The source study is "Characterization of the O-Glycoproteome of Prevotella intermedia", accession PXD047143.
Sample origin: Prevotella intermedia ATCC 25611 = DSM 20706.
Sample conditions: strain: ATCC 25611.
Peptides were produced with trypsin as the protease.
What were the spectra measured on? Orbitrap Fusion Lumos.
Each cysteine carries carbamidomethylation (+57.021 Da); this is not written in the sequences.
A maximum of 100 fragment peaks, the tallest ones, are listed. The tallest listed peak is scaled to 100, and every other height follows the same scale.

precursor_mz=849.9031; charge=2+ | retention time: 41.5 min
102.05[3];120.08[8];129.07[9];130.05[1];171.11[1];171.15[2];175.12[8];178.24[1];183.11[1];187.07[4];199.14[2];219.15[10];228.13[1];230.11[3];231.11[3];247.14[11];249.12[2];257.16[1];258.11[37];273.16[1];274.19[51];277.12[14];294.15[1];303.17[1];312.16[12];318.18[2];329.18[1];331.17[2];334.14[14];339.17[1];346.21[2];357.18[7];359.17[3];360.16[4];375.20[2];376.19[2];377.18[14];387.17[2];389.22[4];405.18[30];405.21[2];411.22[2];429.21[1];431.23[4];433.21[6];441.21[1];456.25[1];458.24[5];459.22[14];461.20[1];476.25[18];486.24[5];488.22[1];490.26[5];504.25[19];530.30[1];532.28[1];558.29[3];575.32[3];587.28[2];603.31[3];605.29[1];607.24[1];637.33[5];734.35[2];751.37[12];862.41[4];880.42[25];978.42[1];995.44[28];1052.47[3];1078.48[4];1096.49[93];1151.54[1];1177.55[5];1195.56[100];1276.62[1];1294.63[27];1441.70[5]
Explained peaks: E immonium at 102.05, F immonium at 120.08, b2+ at 129.07, VV-CO internal at 171.15, y1+ at 175.12, GE internal at 187.07, VV internal at 199.14, FV-CO internal at 219.15, a3+ at 230.11, FT-H2O internal at 231.11, FV internal at 247.14, FT internal at 249.12, y2-NH3+ at 257.16, b3+ at 258.11, y2+ at 274.19, EF internal at 277.12, GEF internal at 334.14, FVV internal at 346.21, EFV internal at 376.19, a4+ at 377.18, b4-H2O+ at 387.17, y3+ at 389.22, b4+ at 405.18, GEFV internal at 433.21, a5+ at 476.25, b5-H2O+ at 486.24, y4+ at 490.26, b5+ at 504.25, a6+ at 575.32, b6+ at 603.31, y5+ at 637.33, y6-NH3+ at 734.35, y6+ at 751.37, y7-H2O+ at 862.41, y7+ at 880.42, y8-NH3+ at 978.42, y8+ at 995.44, y9-H2O+ at 1078.48, y9+ at 1096.49, y10-H2O+ at 1177.55, y10+ at 1195.56, y11-H2O+ at 1276.62, y11+ at 1294.63, y12+ at 1441.70
Top candidate: AGEFVVTDENFTDVR
Chance of being right: 0.99
Not ruled out: none found
Elemental formula: C74H111N19O27 | Calculated monoisotopic mass: 1697.7897 Da | Share of listed intensity explained: 87% | Bond coverage: 13 of 14 | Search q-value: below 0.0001 | Measured neutral mass: 1697.792 Da